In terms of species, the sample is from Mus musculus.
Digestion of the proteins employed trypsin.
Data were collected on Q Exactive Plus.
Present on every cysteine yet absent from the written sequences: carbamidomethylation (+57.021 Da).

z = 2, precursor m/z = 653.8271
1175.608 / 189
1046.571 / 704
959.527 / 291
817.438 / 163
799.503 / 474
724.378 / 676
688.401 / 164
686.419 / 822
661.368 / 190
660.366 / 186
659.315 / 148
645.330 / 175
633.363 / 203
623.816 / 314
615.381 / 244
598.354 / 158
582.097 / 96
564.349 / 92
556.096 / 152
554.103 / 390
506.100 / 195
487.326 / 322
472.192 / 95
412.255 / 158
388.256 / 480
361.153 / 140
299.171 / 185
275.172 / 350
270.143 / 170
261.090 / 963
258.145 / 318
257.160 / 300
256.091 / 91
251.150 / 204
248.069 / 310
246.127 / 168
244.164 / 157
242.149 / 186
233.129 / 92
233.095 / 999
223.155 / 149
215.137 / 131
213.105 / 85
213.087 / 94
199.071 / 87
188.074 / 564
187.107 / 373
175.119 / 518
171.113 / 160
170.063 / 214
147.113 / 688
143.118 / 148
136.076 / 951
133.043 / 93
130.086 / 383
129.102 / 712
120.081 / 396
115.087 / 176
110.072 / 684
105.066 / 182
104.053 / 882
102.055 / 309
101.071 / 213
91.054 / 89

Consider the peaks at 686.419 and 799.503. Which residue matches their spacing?
Subtraction gives 113.084, which matches the residue mass of leucine or isoleucine (L/I) (113.084).

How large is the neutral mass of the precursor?
1305.640 Da, calculated as (m/z − 1.00728) × 2.

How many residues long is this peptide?
Peptide length = 11 residues.

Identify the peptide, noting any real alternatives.
* MESCLAQVLQK (prob. 0.99)

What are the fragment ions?
147.113: y1, 275.172: y2, 388.256: y3, 487.326: y4, 615.381: y5, 686.419: y6, 799.503: y7, 959.527: y8, 1046.571: y9, 1175.608: y10, 261.090: b2, 129.102: y1-H2O, 130.086: y1-NH3, 257.160: y2-H2O, 258.145: y2-NH3, 598.354: y5-NH3, 233.095: a2, 242.149: int. LQ, 248.069: int. SC, 299.171: int. AQV, 361.153: int. SCL, 412.255: int. LAQV, 101.071: imm(Q), 102.055: imm(E), 104.053: imm(M), 133.043: imm(C(cam))

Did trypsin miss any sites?
No missed sites.